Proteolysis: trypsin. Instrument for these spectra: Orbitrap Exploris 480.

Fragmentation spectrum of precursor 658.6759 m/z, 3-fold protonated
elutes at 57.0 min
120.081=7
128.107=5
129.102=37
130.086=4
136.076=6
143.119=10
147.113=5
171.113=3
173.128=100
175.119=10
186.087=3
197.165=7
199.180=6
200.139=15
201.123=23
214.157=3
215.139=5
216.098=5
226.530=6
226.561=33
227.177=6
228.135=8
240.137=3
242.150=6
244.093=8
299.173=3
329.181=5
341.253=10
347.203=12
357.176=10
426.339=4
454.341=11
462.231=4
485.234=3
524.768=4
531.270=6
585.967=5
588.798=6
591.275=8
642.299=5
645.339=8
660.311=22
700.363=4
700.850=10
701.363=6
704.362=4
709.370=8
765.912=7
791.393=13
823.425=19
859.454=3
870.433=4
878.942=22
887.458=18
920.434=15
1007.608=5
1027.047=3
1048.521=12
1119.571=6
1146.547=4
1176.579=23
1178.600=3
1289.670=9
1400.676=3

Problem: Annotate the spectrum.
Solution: [(143.119, "internal LG-CO"), (171.113, "internal LG"), (173.128, "a_2"), (175.119, "y_1"), (200.139, "internal AK"), (201.123, "b_2"), (214.157, "internal IQ-CO"), (216.098, "internal QD-CO"), (242.150, "internal IQ"), (244.093, "internal QD"), (299.173, "internal QLG"), (329.181, "b_3"), (347.203, "y_3"), (357.176, "internal IQD"), (462.231, "y_4"), (485.234, "internal QDIQ"), (524.768, "y_9 2+"), (588.798, "y_11 2+"), (591.275, "y_5"), (645.339, "y_12 2+"), (700.363, "y_13-H2O 2+"), (700.850, "y_13-NH3 2+"), (704.362, "y_6"), (709.370, "y_13 2+"), (765.912, "y_14 2+"), (791.393, "y_7"), (823.425, "y_15 2+"), (878.942, "y_16-NH3 2+"), (887.458, "y_16 2+"), (920.434, "y_8"), (1048.521, "y_9"), (1119.571, "y_10"), (1176.579, "y_11"), (1289.670, "y_12")]

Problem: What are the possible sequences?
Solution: {"SIQDIQLGAKESIEDTAR": "confident"}

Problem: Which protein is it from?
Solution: Ornithine carbamoyltransferase (argF, H9UC34), residues 79 to 96.